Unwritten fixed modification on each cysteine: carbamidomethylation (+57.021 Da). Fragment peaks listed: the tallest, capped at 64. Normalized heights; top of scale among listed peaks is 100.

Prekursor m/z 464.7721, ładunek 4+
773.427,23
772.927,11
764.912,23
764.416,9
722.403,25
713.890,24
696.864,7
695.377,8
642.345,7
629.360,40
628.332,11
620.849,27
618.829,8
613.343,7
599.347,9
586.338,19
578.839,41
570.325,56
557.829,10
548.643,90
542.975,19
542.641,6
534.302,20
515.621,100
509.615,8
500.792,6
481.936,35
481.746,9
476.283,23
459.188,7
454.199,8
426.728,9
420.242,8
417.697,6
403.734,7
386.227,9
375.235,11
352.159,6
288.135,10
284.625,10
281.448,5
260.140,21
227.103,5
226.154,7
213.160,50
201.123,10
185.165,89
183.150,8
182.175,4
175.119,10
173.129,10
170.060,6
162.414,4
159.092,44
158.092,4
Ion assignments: {"y1": 175.119, "y7 2+": 403.734, "y10 2+": 578.839, "y10 3+": 386.227, "y11 2+": 629.360, "y12 2+": 722.403, "y12 3+": 481.936, "y13 2+": 772.927, "y13 3+": 515.621, "y14 3+": 548.643, "y15 3+": 586.338, "b2": 213.160, "y1-NH3": 158.092, "y10-NH3 2+": 570.325, "y11-NH3 2+": 620.849, "y12-NH3 2+": 713.890, "y13-NH3 2+": 764.416, "a2": 185.165, "int(VT-CO)": 173.129, "int(VT)": 201.123, "int(TW-CO)": 260.140, "int(TW)": 288.135, "W immonium": 159.092}
Best hit: VLVTWTPPRARIAGYR, probability 99%
Modified residues: none; Molecular formula: C86H138N26O20; Calculated monoisotopic mass: 1855.0581 Da; Precursor mass error: +0.7 ppm; Matched intensity: 71%; Cleavages seen: 8 of 15; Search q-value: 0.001; Protein: Fibronectin (Fn1, P11276); Location: 1012-1027; Organism: Mus musculus; Neutral mass: 1855.059 Da

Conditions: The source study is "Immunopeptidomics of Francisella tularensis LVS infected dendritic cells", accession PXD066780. The peptides were measured without protease digestion. Instrument of acquisition: Q Exactive.